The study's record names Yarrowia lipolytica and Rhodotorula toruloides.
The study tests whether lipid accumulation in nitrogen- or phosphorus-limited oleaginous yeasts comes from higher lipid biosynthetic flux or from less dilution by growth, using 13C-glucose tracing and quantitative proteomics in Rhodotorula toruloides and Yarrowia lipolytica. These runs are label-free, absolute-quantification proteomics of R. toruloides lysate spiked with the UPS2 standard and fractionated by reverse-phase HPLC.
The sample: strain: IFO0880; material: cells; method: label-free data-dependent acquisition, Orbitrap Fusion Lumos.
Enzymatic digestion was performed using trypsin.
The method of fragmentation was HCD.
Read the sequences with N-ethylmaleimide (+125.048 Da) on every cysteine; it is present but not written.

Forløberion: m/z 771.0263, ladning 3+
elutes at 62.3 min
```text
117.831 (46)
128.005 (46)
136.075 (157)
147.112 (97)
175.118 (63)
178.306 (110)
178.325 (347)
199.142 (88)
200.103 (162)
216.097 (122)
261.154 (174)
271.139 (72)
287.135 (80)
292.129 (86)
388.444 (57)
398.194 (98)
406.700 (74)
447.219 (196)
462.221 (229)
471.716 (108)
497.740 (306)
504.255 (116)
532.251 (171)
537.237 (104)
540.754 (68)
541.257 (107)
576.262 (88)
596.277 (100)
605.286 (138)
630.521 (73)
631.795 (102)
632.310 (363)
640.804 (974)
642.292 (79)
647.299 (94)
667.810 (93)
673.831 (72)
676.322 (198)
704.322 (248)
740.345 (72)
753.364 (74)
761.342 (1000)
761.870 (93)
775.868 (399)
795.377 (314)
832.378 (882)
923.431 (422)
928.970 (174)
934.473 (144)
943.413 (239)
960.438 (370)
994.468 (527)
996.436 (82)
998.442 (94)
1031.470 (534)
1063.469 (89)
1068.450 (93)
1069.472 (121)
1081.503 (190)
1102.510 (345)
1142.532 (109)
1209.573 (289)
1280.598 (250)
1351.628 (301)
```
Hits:
1) RFAEQYQASQAAQAGGAEGENK - confident, 99%
Explained intensity: 83%
Bonds covered: 17 of 21
Stretches of unproven order: R1-E4, G19-E20
Peak annotations: 761.342 y_8; 640.804 b_11(2+); 832.378 y_9; 1031.470 y_11; 994.468 b_8; 923.431 b_7; 775.868 b_14(2+); 960.438 y_10; 632.310 b_5; 1102.510 y_12; 795.377 b_6; 497.740 b_8(2+); 1351.628 b_12; 1209.573 b_10; 1280.598 b_11; 704.322 y_7; 943.413 y_10-NH3; 462.221 b_7(2+); 676.322 b_12(2+); 447.219 y_4; 1081.503 b_9; 261.154 y_2; 532.251 b_9-H2O(2+); 200.103 internal-QA; 136.075 Imm-Y; 605.286 b_10(2+); 216.097 internal-SQ; 1069.472 y_21-NH3(2+); 504.255 b_4; 471.716 y_10-H2O(2+); 541.257 b_9(2+); 631.795 b_11-H2O(2+); 596.277 b_10-H2O(2+); 398.194 b_6(2+); 147.112 y_1; 647.299 y_6; 667.810 b_12-NH3(2+); 576.262 y_5; 292.129 internal-QY; 287.135 internal-QAS; 271.139 internal-QAA; 740.345 b_13(2+)